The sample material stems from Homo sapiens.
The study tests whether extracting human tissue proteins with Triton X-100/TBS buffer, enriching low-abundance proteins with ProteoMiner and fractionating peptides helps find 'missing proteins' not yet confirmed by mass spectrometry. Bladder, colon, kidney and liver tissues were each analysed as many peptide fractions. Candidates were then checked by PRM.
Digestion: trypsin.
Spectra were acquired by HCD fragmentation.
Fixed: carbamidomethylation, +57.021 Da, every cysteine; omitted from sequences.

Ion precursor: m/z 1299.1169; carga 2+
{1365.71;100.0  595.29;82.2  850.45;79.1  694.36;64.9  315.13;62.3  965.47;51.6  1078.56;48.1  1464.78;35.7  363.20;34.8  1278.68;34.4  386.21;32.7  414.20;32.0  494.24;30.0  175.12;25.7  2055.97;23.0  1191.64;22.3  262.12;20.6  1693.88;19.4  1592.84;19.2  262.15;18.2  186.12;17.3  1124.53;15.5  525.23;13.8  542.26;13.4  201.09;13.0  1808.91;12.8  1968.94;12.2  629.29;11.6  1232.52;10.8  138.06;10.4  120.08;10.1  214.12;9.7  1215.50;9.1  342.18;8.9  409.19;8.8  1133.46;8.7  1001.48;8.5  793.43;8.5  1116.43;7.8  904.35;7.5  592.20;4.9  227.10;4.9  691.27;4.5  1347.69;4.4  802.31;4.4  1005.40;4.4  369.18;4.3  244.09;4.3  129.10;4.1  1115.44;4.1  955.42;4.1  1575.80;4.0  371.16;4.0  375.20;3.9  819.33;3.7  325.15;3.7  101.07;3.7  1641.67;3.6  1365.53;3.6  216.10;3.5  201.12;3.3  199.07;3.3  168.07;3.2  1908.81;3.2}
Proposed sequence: AENVQSCDTQVSSLLDGVVTMTSR
Match probability: 99%
Intensity explained: 88%
Source protein: A-kinase anchor protein 9 (AKAP9, Q99996)
Position in protein: 1006-1029
Residues whose order the peaks leave open: A1-E2
Explained peaks:
175.12  y1
262.15  y2
363.20  y3
494.24  y4
595.29  y5
694.36  y6
793.43  y7
850.45  y8
965.47  y9
1078.56  y10
1191.64  y11
1278.68  y12
1365.71  y13
1464.78  y14
1592.84  y15
1693.88  y16
1808.91  y17
1968.94  y18
2055.97  y19
201.09  b2
315.13  b3
414.20  b4
542.26  b5
629.29  b6
904.35  b8
1005.40  b9
1133.46  b10
1232.52  b11
1347.69  y13-18
1575.80  y15-17
525.23  b5-17
1115.44  b10-18
1116.43  b10-17
1215.50  b11-17
386.21  a4
186.12  internal NV-28
201.12  internal SL
214.12  internal NV
216.10  internal QS
244.09  internal EN
342.18  internal NVQ
101.07  imm Q